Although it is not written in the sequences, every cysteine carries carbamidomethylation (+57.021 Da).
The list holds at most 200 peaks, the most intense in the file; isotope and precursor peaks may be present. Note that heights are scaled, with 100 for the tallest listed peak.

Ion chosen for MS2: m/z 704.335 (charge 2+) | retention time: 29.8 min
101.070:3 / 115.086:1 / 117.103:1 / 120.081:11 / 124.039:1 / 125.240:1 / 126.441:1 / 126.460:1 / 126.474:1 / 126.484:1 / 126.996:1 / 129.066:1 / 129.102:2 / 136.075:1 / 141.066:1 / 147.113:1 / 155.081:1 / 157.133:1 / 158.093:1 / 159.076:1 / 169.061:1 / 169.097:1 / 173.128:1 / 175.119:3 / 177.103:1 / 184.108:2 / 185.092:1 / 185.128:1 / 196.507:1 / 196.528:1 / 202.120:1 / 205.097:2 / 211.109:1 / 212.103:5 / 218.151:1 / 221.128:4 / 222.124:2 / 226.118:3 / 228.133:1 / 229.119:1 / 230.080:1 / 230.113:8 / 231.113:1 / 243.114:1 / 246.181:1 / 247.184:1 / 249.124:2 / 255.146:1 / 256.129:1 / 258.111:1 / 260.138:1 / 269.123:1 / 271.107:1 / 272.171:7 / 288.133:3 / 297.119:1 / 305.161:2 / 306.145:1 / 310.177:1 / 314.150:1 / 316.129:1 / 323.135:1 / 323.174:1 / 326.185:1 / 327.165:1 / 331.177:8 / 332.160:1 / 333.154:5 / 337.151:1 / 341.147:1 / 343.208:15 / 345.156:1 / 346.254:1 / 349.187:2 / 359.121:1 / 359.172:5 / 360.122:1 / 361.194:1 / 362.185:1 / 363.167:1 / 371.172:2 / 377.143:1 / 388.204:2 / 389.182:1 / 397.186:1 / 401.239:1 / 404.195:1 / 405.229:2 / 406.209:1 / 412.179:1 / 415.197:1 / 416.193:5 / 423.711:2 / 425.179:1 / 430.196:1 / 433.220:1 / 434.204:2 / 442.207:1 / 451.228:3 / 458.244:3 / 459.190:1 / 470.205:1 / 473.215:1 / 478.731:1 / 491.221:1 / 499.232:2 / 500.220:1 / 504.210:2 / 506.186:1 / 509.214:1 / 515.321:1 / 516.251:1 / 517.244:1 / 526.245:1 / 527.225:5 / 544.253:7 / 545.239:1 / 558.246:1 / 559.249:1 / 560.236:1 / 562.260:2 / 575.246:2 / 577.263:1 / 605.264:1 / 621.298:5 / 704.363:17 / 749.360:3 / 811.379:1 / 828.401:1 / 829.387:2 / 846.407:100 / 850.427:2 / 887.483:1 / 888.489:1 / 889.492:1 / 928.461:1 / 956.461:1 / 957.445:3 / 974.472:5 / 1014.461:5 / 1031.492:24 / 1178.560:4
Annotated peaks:
- 175.119: y1 +R
- 272.171: y2 +P
- 343.208: y3 +A
- 621.298: y5 +YD
- 749.360: y6 +Q
- 846.407: y7 +P
- 423.711: y7^2
- 974.472: y8 +Q
- 1031.492: y9 +G
- 516.251: y9^2
- 1178.560: y10 +F
- 129.066: b2 +AG
- 230.113: b3 +T
- 434.204: b5 +FG
- 562.260: b6 +Q
- 158.093: y1-NH3
- 255.146: y2-NH3
- 326.185: y3-NH3
- 828.401: y7-H2O
- 829.387: y7-NH3
- 415.197: y7-NH3^2
- 956.461: y8-H2O
- 957.445: y8-NH3
- 478.731: y8-H2O^2
- 1014.461: y9-NH3
- 212.103: b3-H2O
- 359.172: b4-H2O
- 416.193: b5-H2O
- 544.253: b6-H2O
- 545.239: b6-NH3
- 101.070: a2
- 202.120: a3
- 406.209: a5
- 141.066: internal GT-H2O
- 159.076: internal GT
- 169.097: internal AP
- 177.103: internal FG-CO
- 205.097: internal FG
- 221.128: internal TF-CO
- 226.118: internal QP
- 231.113: internal TF-H2O
- 249.124: internal TF
- 288.133: internal GTF-H2O
- 306.145: internal GTF
- 333.154: internal FGQ
- 363.167: internal GTFG
- 389.182: internal PQY
- 504.210: internal PQYD
- 517.244: internal QPQY
- 575.246: internal PQYDA
- 120.081: imm(F)
- 136.075: imm(Y)
Top candidate: AGTFGQPQYDAPR
Confidence in the match: almost certain
Calculated mass: 1406.6579 Da | Share of listed intensity explained: 73% | Cleavages seen: 10 of 12 | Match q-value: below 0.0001 | Protein: Uncharacterized protein (SMACR_06809, A0A8S8ZNV3) | Protein positions: 121-133

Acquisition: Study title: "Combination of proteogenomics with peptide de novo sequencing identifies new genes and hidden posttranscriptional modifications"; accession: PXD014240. Biological source: Sordaria macrospora. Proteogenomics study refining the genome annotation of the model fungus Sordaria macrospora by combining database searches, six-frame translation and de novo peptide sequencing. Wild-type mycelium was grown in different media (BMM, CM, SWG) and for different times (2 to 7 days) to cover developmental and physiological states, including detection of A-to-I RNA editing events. Sample conditions: strain: R19027 (wild type); genotype: wild type; genome: PRJNA391581; material: mycelium; time: 7 days; medium: BMM liquid medium; method: trypsin digestion, pH 8. Protein cleavage by trypsin.